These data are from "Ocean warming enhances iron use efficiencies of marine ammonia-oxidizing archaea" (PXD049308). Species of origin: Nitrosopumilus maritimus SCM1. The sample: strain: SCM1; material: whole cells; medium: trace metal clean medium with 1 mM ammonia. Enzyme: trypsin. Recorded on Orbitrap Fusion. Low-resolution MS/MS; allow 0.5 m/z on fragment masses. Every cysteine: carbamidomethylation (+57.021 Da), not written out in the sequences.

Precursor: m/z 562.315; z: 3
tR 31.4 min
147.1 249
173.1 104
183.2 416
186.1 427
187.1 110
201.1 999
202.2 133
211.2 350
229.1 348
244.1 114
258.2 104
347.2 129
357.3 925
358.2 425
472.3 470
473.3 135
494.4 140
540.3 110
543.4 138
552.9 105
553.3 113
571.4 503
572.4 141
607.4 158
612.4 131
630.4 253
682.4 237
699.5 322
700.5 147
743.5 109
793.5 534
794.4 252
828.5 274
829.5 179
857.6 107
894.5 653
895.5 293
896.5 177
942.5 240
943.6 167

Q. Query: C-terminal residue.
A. Lysine (K).

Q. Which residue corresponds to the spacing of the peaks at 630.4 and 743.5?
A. Here the gap is 113.1, a match for leucine or isoleucine (L/I) with its residue mass of 113.1.

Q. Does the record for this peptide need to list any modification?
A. No, there is none to report.

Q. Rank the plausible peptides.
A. GKPIFSLNEQVDPLK (very strong)

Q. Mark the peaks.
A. 147.1 (y1); 186.1 (b2); 357.3 (y3); 472.3 (y4); 473.3 (y4 isotope); 543.4 (b5); 553.3 (y5-18); 571.4 (y5); 572.4 (y5 isotope); 607.4 (b11^2+); 612.4 (b6-18); 630.4 (b6); 682.4 (y6-17); 699.5 (y6); 700.5 (y6 isotope); 743.5 (b7); 828.5 (y7); 829.5 (y7 isotope); 857.6 (b8); 942.5 (y8); 943.6 (y8 isotope)

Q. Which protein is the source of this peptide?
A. histidine kinase (Nmar_1349, A9A2K6), residues 130 to 144.

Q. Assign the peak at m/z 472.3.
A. The peak at m/z 472.3 comes from y4, that is, the last 4 residues (DPLK), charge 1+.